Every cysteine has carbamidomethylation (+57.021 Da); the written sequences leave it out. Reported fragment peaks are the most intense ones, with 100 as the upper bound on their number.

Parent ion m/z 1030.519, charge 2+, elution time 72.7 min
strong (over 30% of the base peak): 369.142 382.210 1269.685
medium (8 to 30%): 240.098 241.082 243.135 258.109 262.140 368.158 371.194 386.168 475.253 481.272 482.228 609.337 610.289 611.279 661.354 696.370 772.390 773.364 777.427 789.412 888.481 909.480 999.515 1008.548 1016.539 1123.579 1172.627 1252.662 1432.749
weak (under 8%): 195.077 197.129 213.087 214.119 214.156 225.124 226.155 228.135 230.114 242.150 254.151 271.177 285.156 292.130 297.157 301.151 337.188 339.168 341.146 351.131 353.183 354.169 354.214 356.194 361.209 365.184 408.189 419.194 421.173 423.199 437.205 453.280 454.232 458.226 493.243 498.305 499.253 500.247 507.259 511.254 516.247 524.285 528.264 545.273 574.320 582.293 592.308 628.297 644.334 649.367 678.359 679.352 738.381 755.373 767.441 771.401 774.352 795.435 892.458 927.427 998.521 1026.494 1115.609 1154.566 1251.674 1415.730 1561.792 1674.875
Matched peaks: 1269.685 y12, 369.142 b3-NH3, 382.210 internal PGVQ, 386.168 b3, 661.354 y6, 1432.749 y13, 258.109 b2, 475.253 y4, 368.158 b3-H2O, 482.228 b4-NH3, 888.481 y8, 789.412 y7, 610.289 b5-H2O, 1252.662 y12-NH3, 240.098 b2-H2O, 1016.539 y9, 609.337 internal PGVQVQ, 241.082 b2-NH3, 1172.627 y11, 772.390 y7-NH3, 371.194 internal EQL, 262.140 y2, 243.135 internal LE, 999.515 y9-NH3, 353.183 internal EQL-H2O, 574.320 y5, 1561.792 y14, 254.151 internal PGV, 628.297 b5, 228.135 internal VQ, 230.114 a2, 361.209 y3, 499.253 b4, 356.194 internal QVQ, 1115.609 y10, 225.124 internal LE-H2O, 242.150 internal QL, 458.226 y4-NH3, 301.151 internal SVN, 1415.730 y13-NH3, 771.401 y7-H2O, 214.119 internal VN, 1026.494 b9-H2O, 1674.875 y15, 1251.674 y12-H2O, 214.156 internal QL-CO, 927.427 b8-H2O, 285.156 internal GVQ, 998.521 y9-H2O
Sequence: QEQLEYPGVQVQSVNVDK
Certainty: 99%
Formula: C89H142N24O32
Bond coverage: 15 of 17

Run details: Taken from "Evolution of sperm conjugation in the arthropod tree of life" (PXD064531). The sample: organism: Cuerna striata; material: spermatostyles (pooled from several males); extract: SDS-PAGE gel slice, in-gel tryptic digest; fraction: gel slice 2. Cleaved with trypsin. Acquisition instrument: Orbitrap Fusion Lumos.